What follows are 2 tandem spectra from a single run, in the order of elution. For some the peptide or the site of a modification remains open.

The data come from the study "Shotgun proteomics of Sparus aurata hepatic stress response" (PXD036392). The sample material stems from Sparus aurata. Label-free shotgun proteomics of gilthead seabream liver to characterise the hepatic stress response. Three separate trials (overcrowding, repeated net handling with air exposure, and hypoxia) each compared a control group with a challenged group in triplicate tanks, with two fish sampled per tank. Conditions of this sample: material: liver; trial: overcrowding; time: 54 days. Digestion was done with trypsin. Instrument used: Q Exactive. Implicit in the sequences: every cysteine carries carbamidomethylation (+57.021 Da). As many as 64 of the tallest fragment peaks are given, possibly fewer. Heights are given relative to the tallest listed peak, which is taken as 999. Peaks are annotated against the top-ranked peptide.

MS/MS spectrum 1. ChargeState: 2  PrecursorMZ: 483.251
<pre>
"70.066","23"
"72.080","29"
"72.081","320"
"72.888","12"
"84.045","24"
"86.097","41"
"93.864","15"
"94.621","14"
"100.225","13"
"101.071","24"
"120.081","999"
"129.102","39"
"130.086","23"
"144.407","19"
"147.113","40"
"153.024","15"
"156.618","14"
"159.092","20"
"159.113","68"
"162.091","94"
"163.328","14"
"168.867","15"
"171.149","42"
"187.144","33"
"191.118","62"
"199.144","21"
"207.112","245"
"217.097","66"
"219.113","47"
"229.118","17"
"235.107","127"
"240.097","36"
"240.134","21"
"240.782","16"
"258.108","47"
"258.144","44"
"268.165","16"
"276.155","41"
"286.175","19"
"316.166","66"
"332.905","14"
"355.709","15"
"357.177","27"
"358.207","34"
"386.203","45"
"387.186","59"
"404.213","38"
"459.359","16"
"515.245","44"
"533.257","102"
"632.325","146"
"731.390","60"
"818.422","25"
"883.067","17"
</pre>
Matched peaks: 147.113 is y1 +K | 731.390 is y7 | 818.422 is y8 +S | 235.107 is b2 +FS | 129.102 is y1-H2O | 130.086 is y1-NH3 | 217.097 is b2-H2O | 207.112 is a2 | 70.066 is immonium P | 84.045 is immonium E-H2O | 86.097 is immonium L/I | 120.081 is immonium F
Candidate: FSLESTPGK 35%

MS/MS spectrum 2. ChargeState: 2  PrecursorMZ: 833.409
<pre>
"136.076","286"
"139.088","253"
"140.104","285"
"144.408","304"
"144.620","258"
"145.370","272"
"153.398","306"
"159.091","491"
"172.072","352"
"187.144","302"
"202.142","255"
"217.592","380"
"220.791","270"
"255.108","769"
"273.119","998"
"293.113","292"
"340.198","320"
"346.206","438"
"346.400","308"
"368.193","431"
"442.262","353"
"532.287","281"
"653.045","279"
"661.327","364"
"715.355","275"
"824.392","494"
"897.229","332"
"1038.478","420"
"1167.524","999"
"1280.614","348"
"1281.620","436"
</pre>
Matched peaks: nothing assigned
Candidate: unknown